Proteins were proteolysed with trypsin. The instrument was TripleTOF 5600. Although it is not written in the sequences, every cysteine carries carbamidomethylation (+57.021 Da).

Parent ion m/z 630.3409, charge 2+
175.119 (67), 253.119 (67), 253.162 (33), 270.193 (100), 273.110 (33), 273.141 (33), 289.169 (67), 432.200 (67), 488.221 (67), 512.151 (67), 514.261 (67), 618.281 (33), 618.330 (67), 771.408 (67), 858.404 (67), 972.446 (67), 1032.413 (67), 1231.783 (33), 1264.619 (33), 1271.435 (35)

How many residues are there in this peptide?
Residue count: 10.

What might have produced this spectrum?
LRDEKESNLR
ID confidence: very high, 98%

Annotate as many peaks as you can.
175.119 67 y1
253.119 67 unassigned
253.162 33 b2-NH3
270.193 100 b2
273.110 33 unassigned
273.141 33 unassigned
289.169 67 unassigned
432.200 67 unassigned
488.221 67 unassigned
512.151 67 unassigned
514.261 67 b4
618.281 33 unassigned
618.330 67 y5
771.408 67 b6
858.404 67 unassigned
972.446 67 unassigned
1032.413 67 unassigned
1231.783 33 unassigned
1264.619 33 unassigned
1271.435 35 unassigned

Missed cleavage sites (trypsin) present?
2 altogether: after R2 and K5.

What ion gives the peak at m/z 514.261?
At m/z 514.261 the ion is b4, which denotes the first 4 residues (LRDE), charge 1+.

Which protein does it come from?
Cilia- and flagella-associated protein 57 (CFAP57, G1SN80), residues 882 to 891.